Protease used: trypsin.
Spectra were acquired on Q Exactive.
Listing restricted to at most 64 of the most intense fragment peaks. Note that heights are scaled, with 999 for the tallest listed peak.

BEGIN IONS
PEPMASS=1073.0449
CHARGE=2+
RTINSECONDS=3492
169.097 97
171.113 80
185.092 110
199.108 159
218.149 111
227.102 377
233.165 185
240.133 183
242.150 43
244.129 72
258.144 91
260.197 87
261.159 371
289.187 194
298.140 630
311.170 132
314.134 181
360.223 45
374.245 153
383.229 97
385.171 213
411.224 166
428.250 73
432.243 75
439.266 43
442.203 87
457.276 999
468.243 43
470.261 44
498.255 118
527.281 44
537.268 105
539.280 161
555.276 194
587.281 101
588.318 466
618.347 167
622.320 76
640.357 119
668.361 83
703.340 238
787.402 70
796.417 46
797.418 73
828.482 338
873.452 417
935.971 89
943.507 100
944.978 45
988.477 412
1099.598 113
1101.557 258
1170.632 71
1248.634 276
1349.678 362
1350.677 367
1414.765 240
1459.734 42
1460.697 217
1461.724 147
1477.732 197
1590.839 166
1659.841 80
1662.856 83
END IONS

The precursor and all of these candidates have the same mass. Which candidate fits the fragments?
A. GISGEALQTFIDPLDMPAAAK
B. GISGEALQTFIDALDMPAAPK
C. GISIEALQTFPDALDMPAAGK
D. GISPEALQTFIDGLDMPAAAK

D. Match counts for b and y ions: 8 for A, 2 for B, 5 for C and 17 for D.

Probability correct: 0.99
Matched peaks: 218.149: y2; 289.187: y3; 360.223: y4; 457.276: y5; 588.318: y6; 703.340: y7; 873.452: y9; 988.477: y10; 1101.557: y11; 1248.634: y12; 1349.678: y13; 1477.732: y14; 171.113: b2; 258.144: b3; 555.276: b6; 668.361: b7; 796.417: b8; 1459.734: y14-H2O; 1460.697: y14-NH3; 787.402: y15-NH3 2+; 935.971: y18-NH3 2+; 240.133: b3-H2O; 537.268: b6-H2O; 527.281: a6; 169.097: PA internal; 185.092: SP internal; 199.108: PE-CO internal; 227.102: PE internal; 233.165: FI-CO internal; 242.150: LQ internal; 261.159: FI internal; 298.140: PEA internal; 311.170: PAAA internal; 314.134: SPE internal; 385.171: SPEA internal; 411.224: PEAL internal; 539.280: PEALQ internal; 1350.677: y13 isotope